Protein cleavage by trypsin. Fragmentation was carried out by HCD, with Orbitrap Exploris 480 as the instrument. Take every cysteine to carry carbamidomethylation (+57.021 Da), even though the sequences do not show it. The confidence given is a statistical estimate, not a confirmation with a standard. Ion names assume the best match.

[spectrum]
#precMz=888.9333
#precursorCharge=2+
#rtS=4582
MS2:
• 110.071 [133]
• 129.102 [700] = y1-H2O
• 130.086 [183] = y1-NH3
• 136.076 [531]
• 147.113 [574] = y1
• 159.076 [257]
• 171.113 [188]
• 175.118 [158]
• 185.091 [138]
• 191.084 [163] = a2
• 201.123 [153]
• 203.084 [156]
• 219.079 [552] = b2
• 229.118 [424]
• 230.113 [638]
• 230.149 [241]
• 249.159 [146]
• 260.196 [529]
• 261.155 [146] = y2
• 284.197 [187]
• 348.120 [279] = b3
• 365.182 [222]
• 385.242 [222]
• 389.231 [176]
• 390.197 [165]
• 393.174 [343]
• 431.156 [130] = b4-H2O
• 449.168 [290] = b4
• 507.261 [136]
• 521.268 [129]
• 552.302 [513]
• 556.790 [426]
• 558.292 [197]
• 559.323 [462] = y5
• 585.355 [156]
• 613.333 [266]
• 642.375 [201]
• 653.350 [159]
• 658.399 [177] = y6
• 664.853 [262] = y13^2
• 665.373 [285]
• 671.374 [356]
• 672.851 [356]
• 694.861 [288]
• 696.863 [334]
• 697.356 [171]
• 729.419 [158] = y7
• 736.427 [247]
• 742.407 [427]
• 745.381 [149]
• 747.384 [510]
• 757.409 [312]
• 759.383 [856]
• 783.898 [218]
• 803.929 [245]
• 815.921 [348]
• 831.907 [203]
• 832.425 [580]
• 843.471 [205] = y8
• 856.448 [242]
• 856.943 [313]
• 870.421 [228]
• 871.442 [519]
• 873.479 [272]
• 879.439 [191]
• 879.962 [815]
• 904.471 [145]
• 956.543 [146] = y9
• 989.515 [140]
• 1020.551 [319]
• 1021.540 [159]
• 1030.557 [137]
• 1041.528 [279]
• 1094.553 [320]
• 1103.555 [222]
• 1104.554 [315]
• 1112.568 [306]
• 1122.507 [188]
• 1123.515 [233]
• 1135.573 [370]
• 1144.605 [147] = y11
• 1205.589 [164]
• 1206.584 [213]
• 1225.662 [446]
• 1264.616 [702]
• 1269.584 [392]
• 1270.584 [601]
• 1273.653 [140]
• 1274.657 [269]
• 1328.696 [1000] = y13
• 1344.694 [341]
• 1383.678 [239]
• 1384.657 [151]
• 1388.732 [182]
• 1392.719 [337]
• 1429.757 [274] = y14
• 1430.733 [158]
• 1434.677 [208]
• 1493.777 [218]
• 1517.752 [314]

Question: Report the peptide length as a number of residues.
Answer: Peptide length = 17 residues.

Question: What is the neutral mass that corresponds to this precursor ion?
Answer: The expression (m/z − 1.00728) × 2 evaluates to 1775.852 Da.

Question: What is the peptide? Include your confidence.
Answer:
1. M(ox)AETPSGMLNAVGLQNK (99%)